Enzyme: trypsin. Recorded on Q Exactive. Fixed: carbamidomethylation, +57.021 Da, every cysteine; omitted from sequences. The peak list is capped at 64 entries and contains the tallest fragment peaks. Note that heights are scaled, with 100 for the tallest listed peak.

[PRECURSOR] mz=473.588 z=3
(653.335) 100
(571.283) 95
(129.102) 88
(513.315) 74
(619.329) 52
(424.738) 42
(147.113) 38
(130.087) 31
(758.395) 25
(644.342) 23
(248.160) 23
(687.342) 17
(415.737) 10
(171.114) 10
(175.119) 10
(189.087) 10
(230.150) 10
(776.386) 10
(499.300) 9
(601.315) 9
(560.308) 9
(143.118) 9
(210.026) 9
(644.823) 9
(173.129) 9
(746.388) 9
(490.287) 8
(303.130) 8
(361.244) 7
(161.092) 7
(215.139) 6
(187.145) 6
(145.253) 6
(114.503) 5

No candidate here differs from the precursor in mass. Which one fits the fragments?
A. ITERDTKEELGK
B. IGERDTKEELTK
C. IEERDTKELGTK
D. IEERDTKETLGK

Final answer: B, IGERDTKEELTK. b and y ions with a match: 3 for A, 10 for B, 3 for C and 2 for D.

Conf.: almost certain, 99%
Fragment matches: 129.102 (y1-H2O) | 130.087 (y1-NH3) | 143.118 (a2) | 147.113 (y1) | 171.114 (b2) | 187.145 (int(LT-CO)) | 215.139 (int(LT)) | 230.150 (y2-H2O) | 248.160 (y2) | 361.244 (y3) | 415.737 (y7-H2O^2+) | 424.738 (y7^2+) | 490.287 (y4) | 560.308 (y9^2+) | 571.283 (b5) | 601.315 (y5-H2O) | 619.329 (y5) | 644.823 (y11-NH3^2+) | 653.335 (y11^2+)